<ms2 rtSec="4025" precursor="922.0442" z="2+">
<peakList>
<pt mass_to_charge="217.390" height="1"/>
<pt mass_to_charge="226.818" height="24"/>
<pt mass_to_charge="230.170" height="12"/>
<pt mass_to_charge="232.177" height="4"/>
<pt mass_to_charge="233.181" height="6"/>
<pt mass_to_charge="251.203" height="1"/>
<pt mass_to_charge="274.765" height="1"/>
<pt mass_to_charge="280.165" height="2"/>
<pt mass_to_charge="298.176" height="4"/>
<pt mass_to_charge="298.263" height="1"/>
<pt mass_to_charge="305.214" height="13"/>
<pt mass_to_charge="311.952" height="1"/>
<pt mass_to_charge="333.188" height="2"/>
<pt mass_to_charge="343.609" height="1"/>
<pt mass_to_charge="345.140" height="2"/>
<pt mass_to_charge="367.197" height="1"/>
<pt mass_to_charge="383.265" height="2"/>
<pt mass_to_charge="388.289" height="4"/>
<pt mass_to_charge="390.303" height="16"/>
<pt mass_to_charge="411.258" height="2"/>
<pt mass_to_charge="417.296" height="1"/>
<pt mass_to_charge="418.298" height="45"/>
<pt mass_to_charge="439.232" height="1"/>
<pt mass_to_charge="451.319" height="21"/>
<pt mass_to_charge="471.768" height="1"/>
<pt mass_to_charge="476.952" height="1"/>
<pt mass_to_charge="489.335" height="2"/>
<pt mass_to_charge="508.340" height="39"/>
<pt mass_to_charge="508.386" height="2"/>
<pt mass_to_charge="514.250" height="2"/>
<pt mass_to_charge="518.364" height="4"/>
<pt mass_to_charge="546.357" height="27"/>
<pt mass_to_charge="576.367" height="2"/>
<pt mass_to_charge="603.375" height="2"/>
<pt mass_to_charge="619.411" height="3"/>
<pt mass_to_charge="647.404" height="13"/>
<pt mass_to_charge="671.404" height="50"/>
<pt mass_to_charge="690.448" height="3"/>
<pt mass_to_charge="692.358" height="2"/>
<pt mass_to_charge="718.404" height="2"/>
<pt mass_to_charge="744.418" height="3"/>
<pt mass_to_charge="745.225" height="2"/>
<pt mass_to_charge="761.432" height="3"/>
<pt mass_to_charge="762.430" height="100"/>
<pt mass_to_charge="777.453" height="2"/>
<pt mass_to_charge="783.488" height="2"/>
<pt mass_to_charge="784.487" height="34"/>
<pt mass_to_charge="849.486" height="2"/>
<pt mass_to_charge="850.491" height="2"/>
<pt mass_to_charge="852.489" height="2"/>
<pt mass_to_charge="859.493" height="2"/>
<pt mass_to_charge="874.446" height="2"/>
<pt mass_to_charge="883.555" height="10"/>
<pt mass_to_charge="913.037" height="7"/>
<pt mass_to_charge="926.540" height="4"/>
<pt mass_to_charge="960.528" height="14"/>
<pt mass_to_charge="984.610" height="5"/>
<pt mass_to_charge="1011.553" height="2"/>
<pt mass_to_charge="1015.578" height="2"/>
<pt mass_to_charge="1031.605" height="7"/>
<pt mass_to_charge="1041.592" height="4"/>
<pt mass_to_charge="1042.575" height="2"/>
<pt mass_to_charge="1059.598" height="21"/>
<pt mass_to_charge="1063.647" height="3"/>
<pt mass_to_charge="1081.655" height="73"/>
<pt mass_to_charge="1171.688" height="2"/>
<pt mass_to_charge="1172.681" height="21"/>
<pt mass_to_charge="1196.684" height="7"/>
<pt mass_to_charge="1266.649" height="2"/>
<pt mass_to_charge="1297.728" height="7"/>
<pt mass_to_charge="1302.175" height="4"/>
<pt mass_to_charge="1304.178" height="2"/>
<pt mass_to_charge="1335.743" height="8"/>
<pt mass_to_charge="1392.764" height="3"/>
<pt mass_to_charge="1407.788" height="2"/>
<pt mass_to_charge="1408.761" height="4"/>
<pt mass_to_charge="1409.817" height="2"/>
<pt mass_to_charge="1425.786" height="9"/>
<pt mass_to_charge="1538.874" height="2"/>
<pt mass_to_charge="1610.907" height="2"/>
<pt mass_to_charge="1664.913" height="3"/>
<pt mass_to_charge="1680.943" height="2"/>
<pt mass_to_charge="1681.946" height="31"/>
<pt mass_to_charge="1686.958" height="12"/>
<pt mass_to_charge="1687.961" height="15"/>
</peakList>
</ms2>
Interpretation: [TMTpro]-LQTDPTVIYGK[TMTpro] (firm, 99%)
Modified residues: a TMTpro tag on the N-terminus and a TMTpro tag on K11
Share of listed intensity explained: 75%
Species: Bdellovibrio bacteriovorus
Order taken from the database: none
Identified fragments:
PTV-H2O internal	280.165
PTV internal	298.176
tag ion	305.214
QTD internal	345.140
a1	390.303
PTVI internal	411.258
b1	418.298
y1	451.319
y2	508.340
a2	518.364
b2	546.357
a3	619.411
b3	647.404
y3	671.404
b4-H2O	744.418
b4	762.430
y4	784.487
y5	883.555
prec-H2O 2+	913.037
b6	960.528
y6	984.610
a7	1031.605
b7-H2O	1041.592
b7-NH3	1042.575
b7	1059.598
y7-H2O	1063.647
y7	1081.655
b8	1172.681
y8	1196.684
y9	1297.728
b9	1335.743
b10	1392.764
y10-H2O	1407.788
y10-NH3	1408.761
y10	1425.786

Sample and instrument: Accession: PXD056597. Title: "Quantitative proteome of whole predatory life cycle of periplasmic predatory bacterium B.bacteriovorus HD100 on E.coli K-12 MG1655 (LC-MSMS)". The specimen is from Bdellovibrio bacteriovorus HD100. The study measures the proteome of the predatory bacterium Bdellovibrio bacteriovorus HD100 across its whole predatory life cycle on Escherichia coli K-12 MG1655 prey, sampling from 15 min to 7 h after mixing, plus attack-phase predator and prey-only controls. Each biological replicate (five in total) was TMTpro 18-plex labelled with a pooled reference, then fractionated at high pH before LC-MS/MS. The protein sample was treated with trypsin for digestion. The experiment used Orbitrap Fusion Lumos as its mass spectrometer.